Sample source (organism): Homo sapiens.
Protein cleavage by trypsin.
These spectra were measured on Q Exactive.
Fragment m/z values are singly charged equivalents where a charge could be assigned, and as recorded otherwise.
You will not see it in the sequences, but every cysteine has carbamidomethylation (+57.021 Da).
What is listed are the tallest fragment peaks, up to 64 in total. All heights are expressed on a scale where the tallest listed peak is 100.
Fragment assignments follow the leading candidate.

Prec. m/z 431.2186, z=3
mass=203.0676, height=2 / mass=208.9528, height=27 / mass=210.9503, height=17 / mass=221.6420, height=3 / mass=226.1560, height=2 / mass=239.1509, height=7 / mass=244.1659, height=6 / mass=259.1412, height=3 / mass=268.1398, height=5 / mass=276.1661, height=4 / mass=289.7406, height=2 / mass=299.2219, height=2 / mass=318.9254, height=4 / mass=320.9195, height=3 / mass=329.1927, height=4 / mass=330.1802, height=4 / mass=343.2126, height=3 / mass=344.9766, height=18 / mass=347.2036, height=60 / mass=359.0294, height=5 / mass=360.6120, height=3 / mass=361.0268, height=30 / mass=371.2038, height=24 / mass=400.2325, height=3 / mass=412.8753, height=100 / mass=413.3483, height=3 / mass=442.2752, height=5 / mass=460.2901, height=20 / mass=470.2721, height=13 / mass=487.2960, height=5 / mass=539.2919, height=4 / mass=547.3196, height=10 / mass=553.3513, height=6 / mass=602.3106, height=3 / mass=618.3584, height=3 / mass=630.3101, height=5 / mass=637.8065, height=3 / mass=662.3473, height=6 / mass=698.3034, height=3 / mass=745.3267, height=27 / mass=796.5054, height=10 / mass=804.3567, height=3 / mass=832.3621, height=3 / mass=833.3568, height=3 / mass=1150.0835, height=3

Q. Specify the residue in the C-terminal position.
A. Arginine (R).

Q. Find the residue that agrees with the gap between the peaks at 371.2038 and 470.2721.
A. The spacing comes out at 99.0683. That corresponds to valine (V), residue mass 99.0684.

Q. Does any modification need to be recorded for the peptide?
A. No, nothing to report.

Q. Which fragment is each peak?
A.
- 347.2036: y3
- 745.3267: b6
- 371.2038: b3
- 460.2901: y4
- 470.2721: b4
- 547.3196: y5
- 239.1509: b2-NH3
- 662.3473: y6
- 442.2752: y4-H2O
- 276.1661: y2
- 330.1802: y3-NH3
- 329.1927: y3-H2O
- 221.6420: y4-H2O^2+
- 343.2126: a3
- 832.3621: b7
- 259.1412: y2-NH3
- 203.0676: int. DS

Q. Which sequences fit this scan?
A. VRDVCDSIATR (prob. 99%)

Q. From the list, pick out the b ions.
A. b3, b4, b6 and b7.

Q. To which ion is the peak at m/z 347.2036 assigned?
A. The annotation at m/z 347.2036 is y3, which stands for the last 3 residues (ATR), charge 1+.

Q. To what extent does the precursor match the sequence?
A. Taking 431.2190 as the calculated m/z, the error equals -0.8 ppm.